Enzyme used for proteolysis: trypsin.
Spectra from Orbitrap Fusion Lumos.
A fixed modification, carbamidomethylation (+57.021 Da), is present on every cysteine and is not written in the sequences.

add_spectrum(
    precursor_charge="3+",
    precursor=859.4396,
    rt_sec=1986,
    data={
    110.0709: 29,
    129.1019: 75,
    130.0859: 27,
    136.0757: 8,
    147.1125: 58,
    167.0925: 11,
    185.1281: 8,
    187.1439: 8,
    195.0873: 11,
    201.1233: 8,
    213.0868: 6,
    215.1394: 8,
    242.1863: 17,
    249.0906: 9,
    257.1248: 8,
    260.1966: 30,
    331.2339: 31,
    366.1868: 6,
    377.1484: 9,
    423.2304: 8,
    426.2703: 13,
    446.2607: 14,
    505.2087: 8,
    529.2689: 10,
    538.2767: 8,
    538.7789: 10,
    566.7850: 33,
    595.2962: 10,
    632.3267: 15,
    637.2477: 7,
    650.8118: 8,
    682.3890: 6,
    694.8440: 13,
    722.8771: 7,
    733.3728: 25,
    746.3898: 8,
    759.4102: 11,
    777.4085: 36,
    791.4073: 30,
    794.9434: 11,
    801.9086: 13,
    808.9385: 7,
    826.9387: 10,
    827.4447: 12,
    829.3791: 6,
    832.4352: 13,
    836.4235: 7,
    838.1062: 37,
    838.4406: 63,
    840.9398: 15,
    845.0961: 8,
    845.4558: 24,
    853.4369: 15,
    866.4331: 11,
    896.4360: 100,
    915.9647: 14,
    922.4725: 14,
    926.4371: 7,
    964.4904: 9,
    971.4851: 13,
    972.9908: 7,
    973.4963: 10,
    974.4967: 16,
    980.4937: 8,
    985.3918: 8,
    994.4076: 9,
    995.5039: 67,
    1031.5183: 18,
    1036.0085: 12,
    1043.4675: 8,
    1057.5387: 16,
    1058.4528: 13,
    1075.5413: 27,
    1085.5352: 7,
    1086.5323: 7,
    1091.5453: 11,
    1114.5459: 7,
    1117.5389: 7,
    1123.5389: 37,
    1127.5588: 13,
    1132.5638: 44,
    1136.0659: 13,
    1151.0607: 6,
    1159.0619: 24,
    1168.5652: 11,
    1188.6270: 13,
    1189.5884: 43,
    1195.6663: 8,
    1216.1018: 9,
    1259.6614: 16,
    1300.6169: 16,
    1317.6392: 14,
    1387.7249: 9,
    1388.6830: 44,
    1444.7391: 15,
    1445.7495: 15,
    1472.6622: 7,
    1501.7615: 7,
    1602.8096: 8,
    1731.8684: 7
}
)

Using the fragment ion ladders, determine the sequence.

Given a precursor m/z of 859.4396 and a charge of 3+, the neutral mass equals 2575.297 Da.

y series, C-terminal residue first, counted from water plus a proton (19.018):
y1 147.1125: +128.0947 = K
y2 260.1966: +113.0841 = L/I
y3 331.2339: +71.0373 = A
y4 446.2607: +115.0268 = D
y? 632.3267: +186.0660 = maybe W, or A + D, or E + G; order not shown
y? 733.3728: +101.0461 = T
y? 896.4360: +163.0632 = Y
y? 995.5039: +99.0679 = V
y? 1132.5638: +137.0599 = H
y? 1189.5884: +57.0246 = G
y? 1317.6392: +128.0508 = Q
y? 1388.6830: +71.0438 = A
y? 1501.7615: +113.0785 = L/I
y? 1602.8096: +101.0481 = T
y? 1731.8684: +129.0588 = E
Subtracting the last y ion from MH+: 844.44 = a gap, not read here

b ladder from the N-terminus, baseline proton = 1.007:
b2 242.1863: +241.1790 = maybe K + L/I; order not shown
b? 746.3898: +504.2035 = a gap, not read here
b? 845.4558: +99.0660 = V
b? 974.4967: +129.0409 = E
b? 1075.5413: +101.0446 = T
b? 1188.6270: +113.0857 = L/I
b? 1259.6614: +71.0344 = A
b? 1387.7249: +128.0635 = Q
b? 1444.7391: +57.0142 = G

These steps get as far as [241.1790][504.2035]VETLAQGHVYT[186.0660]DALK, leaving the gaps open. Each L may be isoleucine.

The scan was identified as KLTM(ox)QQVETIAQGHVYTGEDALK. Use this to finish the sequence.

The gap of 241.1790 is KL, calculated 241.179.
The gap of 504.2035 is TM(ox)QQ, calculated 504.200.
The gap of 186.0660 is GE, calculated 186.064.
Calculated mass 2575.295 Da; observed 2575.297 Da.

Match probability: 99%
Peaks accounted for:
m/z 110.0709: Imm-H
m/z 129.1019: y1-H2O
m/z 130.0859: y1-NH3
m/z 136.0757: Imm-Y
m/z 147.1125: y1
m/z 167.0925: int GH-CO
m/z 185.1281: int IA
m/z 187.1439: int LT-CO
m/z 195.0873: int GH
m/z 215.1394: int LT
m/z 242.1863: b2
m/z 249.0906: int TM(ox)
m/z 257.1248: int QQ
m/z 260.1966: y2
m/z 331.2339: y3
m/z 377.1484: int TM(ox)Q
m/z 423.2304: b7²⁺
m/z 426.2703: b4-CH4SO
m/z 446.2607: y4
m/z 505.2087: int TM(ox)QQ
m/z 529.2689: b9-H2O²⁺
m/z 538.2767: b9²⁺
m/z 538.7789: b9²⁺ 13C
m/z 566.7850: y10²⁺
m/z 595.2962: y11²⁺
m/z 632.3267: y6
m/z 650.8118: y12-NH3²⁺
m/z 682.3890: b6-CH4SO
m/z 694.8440: y13²⁺
m/z 722.8771: b13²⁺
m/z 733.3728: y7
m/z 746.3898: b6
m/z 791.4073: b14²⁺
m/z 801.9086: y15²⁺
m/z 827.4447: b7-H2O
m/z 838.1062: precursor-CH4SO³⁺
m/z 838.4406: precursor-CH4SO³⁺ 13C
m/z 840.9398: b15²⁺
m/z 845.4558: b7
m/z 853.4369: precursor-H2O³⁺
m/z 866.4331: y16²⁺
m/z 896.4360: y8
m/z 915.9647: y17²⁺
m/z 922.4725: b16²⁺
m/z 964.4904: b17-NH3²⁺
m/z 971.4851: y18-NH3²⁺
m/z 972.9908: b17²⁺
m/z 973.4963: b17²⁺ 13C
m/z 974.4967: b8
m/z 995.5039: y9
m/z 1057.5387: b9-H2O
m/z 1075.5413: b9
m/z 1085.5352: y20-CH4SO²⁺
m/z 1114.5459: y10-H2O
m/z 1117.5389: y20²⁺
m/z 1123.5389: b20²⁺
m/z 1132.5638: y10
m/z 1159.0619: b21²⁺
m/z 1188.6270: b10
m/z 1189.5884: y11
m/z 1195.6663: b11-CH4SO
m/z 1216.1018: y22-NH3²⁺
m/z 1259.6614: b11
m/z 1300.6169: y12-NH3
m/z 1317.6392: y12
m/z 1387.7249: b12
m/z 1388.6830: y13
m/z 1444.7391: b13
m/z 1445.7495: b13 13C
m/z 1501.7615: y14
m/z 1602.8096: y15
m/z 1731.8684: y16